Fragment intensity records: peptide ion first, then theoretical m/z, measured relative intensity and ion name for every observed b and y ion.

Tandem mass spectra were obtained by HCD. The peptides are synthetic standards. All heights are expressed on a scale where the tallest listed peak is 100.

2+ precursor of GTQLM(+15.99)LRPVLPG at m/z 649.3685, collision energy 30
159.076 1 b(2)
173.092 100 y(2)
286.176 7 y(3)
287.135 4 b(3)
400.219 3 b(4)
408.723 1 b(7)^2
457.250 2 b(8)^2
482.297 2 y(5)
506.784 4 b(9)^2
547.254 3 b(5)
563.326 3 b(10)^2
638.398 5 y(6)
751.482 7 y(7)
816.440 9 b(7)
898.518 9 y(8)
1011.602 7 y(9)
1012.561 11 b(9)
1125.645 51 b(10)

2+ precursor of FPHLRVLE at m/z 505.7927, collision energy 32
148.060 6 y(1)
245.128 8 b(2)
261.145 3 y(2)
326.190 2 b(5)^2
375.724 3 b(6)^2
382.187 4 b(3)
383.732 100 y(6)^2
432.259 45 y(7)^2
516.314 11 y(4)
629.398 34 y(5)
750.441 2 b(6)
766.457 43 y(6)
863.525 11 b(7)

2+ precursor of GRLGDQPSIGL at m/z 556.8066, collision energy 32
132.102 24 y(1)
189.123 61 y(2)
214.130 4 b(2)
302.207 15 y(3)
314.164 8 b(6)^2
327.214 1 b(3)
362.690 9 b(7)^2
384.235 1 b(4)
406.206 18 b(8)^2
462.749 3 b(9)^2
486.292 20 y(5)
491.259 5 b(10)^2
499.262 46 b(5)
627.321 100 b(6)
724.374 1 b(7)
811.406 77 b(8)
924.490 47 b(9)
981.511 23 b(10)

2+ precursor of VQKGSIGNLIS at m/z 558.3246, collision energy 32
106.050 3 y(1)
219.134 26 y(2)
228.134 23 b(2)
392.719 19 b(8)^2
413.251 5 b(4)
449.261 21 b(9)^2
500.283 5 b(5)
613.367 9 b(6)
670.388 49 b(7)
784.431 100 b(8)
888.515 10 y(9)
897.515 99 b(9)

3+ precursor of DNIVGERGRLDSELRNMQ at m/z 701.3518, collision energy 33
147.076 50 y(1)
230.077 83 b(2)
343.161 25 b(3)
499.251 17 b(5)
555.804 17 b(10)^2
613.318 100 b(11)^2
661.345 25 y(5)
721.355 25 b(13)^2
877.420 58 y(7)
880.447 17 y(15)^2

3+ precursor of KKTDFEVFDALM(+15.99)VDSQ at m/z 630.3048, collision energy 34
129.102 51 b(2)^2
147.076 100 y(1)
234.108 47 y(2)
257.197 8 b(2)
349.135 4 y(3)
375.195 9 b(6)^2
424.729 10 b(7)^2
448.204 7 y(4)
473.272 8 b(4)
498.263 4 b(8)^2
555.777 17 b(9)^2
591.295 23 b(10)^2
595.239 4 y(5)
620.340 10 b(5)
647.838 17 b(11)^2
721.355 16 b(12)^2
749.383 28 b(6)
848.451 26 b(7)
995.520 5 b(8)
1110.547 6 b(9)
1181.584 11 b(10)
1294.668 8 b(11)

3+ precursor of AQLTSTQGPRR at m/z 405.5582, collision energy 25
175.119 1 y(1)
200.103 18 b(2)
313.187 2 b(3)
357.704 2 y(6)^2
401.220 7 y(7)^2
451.744 37 y(8)^2
508.286 100 y(9)^2
572.315 2 y(10)^2

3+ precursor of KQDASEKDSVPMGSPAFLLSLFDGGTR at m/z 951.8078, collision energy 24
175.119 4 y(1)
257.161 2 b(2)
333.188 2 y(3)
372.188 5 b(3)
390.210 20 y(4)
443.225 3 b(4)
451.714 2 b(8)^2
495.230 1 b(9)^2
505.237 12 y(5)
530.257 2 b(5)
544.765 15 b(10)^2
593.291 7 b(11)^2
613.332 1 y(11)^2
652.305 34 y(6)
658.811 12 b(12)^2
659.299 12 b(6)
687.322 8 b(13)^2
697.377 47 y(13)^2
730.838 48 b(14)^2
740.893 5 y(14)^2
765.389 21 y(7)
779.364 8 b(15)^2
787.394 5 b(7)
814.883 26 b(16)^2
852.421 78 y(8)
883.451 100 y(17)^2
888.417 34 b(17)^2
902.421 5 b(8)
932.985 2 y(18)^2
944.959 57 b(18)^2
965.505 58 y(9)
976.501 1 y(19)^2
989.453 3 b(9)
1001.501 44 b(19)^2
1045.017 13 b(20)^2
1078.589 29 y(10)
1088.522 61 b(10)
1098.062 2 y(21)^2
1101.559 11 b(21)^2
1175.093 6 b(22)^2
1185.575 1 b(11)
1206.099 2 y(23)^2
1225.658 15 y(11)
1232.607 8 b(23)^2
1241.618 4 y(24)^2
1289.628 1 b(25)^2
1296.695 6 y(12)
1299.131 5 y(25)^2
1316.615 2 b(12)
1363.161 5 y(26)^2
1373.637 3 b(13)
1393.747 35 y(13)
1460.669 20 b(14)
1480.779 5 y(14)
1537.801 7 y(15)
1628.758 1 b(16)
1668.841 2 y(16)
1765.894 10 y(17)